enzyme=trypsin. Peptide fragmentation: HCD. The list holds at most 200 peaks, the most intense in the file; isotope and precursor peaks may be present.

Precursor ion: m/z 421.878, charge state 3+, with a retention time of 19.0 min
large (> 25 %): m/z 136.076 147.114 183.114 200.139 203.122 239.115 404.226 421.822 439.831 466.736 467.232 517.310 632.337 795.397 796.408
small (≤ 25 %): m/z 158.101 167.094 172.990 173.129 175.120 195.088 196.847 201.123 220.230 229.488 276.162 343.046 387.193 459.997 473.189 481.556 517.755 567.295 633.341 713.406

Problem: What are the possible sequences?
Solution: MVTHYDIQTR
Assignment confidence: 99%

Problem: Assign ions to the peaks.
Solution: 175.120 y1+ +R | 276.162 y2+ +T | 404.226 y3+ +Q | 517.310 y4+ +I | 632.337 y5+ +D | 795.397 y6+ +Y | 466.736 y7++ +H | 387.193 y3-NH3+ | 203.122 a2+ | 173.129 int VT-CO | 183.114 int VT-H2O | 201.123 int VT | 239.115 int TH | 136.076 imm. Y | 633.341 y5+ isotope

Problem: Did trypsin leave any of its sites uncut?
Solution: There are none.

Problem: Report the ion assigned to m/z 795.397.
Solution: m/z 795.397, ion y6+, the last 6 residues (YDIQTR), charge 1+.

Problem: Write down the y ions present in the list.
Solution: y1, y2, y3, y4, y5, y6 and y7.